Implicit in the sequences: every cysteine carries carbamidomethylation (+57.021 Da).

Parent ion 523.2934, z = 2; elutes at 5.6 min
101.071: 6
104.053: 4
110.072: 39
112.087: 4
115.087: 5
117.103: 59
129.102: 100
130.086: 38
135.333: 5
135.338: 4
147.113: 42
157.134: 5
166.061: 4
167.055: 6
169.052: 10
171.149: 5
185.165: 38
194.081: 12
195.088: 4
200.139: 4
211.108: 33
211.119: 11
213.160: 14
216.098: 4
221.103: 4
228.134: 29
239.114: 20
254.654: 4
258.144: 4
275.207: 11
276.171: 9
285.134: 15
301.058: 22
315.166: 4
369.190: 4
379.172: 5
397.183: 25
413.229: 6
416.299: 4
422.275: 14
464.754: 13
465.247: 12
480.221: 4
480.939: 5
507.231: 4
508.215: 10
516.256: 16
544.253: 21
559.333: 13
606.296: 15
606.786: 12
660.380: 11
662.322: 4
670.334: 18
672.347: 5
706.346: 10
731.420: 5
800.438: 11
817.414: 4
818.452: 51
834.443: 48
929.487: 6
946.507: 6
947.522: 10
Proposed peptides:
#1 VQSATHFKK - 0.99
Molecular formula: C47H76N14O13
Mass error: +0.6 ppm
Explained intensity: 52%
Bond coverage: 8 of 8
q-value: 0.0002
Observed mass: 1044.572 Da
Fragment annotation: 101.071 immonium Q | 110.072 immonium H | 129.102 y1-H2O | 130.086 y1-NH3 | 147.113 y1 | 200.139 a2 | 211.108 b2-NH3 | 228.134 b2 | 275.207 y2 | 315.166 b3 | 397.183 SATH internal | 413.229 HFK internal | 422.275 y3 | 464.754 y8-H2O^2 | 465.247 y8-NH3^2 | 559.333 y4 | 606.296 b6-H2O | 660.380 y5 | 731.420 y6 | 800.438 y7-H2O | 818.452 y7 | 929.487 y8-NH3 | 946.507 y8

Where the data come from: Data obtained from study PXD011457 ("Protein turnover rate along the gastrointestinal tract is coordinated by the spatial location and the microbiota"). Source species: Mus musculus. Sample conditions: fraction: SAX fraction pH 11. Digestion enzyme: trypsin. Precursor fragmentation: HCD.